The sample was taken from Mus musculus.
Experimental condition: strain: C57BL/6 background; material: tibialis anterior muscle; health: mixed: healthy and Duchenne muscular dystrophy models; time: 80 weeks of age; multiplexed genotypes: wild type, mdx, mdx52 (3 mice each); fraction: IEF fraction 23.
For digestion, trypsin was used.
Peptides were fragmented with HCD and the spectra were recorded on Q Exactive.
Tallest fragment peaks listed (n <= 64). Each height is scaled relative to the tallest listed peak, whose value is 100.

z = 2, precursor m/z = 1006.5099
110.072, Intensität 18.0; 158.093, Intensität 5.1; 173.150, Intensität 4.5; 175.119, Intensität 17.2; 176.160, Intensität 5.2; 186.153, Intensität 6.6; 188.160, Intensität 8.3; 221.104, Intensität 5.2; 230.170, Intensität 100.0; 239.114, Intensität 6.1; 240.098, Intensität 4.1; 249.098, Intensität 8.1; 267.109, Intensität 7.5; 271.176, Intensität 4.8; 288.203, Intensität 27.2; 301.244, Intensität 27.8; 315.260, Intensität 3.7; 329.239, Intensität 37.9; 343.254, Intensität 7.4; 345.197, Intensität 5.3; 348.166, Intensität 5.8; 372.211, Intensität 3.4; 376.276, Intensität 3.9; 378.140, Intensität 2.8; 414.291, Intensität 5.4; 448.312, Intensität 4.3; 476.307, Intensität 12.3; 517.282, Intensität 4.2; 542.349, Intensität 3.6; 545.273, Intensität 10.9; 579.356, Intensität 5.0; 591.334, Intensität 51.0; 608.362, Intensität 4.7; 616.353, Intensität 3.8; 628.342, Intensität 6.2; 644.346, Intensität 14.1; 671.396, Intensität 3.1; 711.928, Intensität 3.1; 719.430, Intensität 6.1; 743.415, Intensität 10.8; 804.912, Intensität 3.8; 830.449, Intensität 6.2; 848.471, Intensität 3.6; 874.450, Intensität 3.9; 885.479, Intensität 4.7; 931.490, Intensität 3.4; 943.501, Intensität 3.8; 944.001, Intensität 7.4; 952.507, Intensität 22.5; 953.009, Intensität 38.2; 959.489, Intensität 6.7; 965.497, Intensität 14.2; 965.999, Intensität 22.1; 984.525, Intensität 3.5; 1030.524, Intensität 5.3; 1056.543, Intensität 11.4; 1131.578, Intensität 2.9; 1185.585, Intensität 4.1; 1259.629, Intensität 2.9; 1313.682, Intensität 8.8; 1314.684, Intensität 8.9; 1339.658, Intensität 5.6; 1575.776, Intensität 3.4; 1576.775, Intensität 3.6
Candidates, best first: {"(+229.16)-DGE(+14.02)VVSEATQQQHEVL": 0.40, "something else": 0.60}
Observed mass: 2011.005 Da
Annotated peaks: {"whole tag": 230.17, "imm H": 110.07, "b4": 644.35, "b3": 545.27, "b5": 743.42, "b7": 959.49, "b6": 830.45, "b8": 1030.52, "b1": 345.20, "a3": 517.28, "a4": 616.35, "a7": 931.49, "b9": 1131.58, "b10": 1259.63}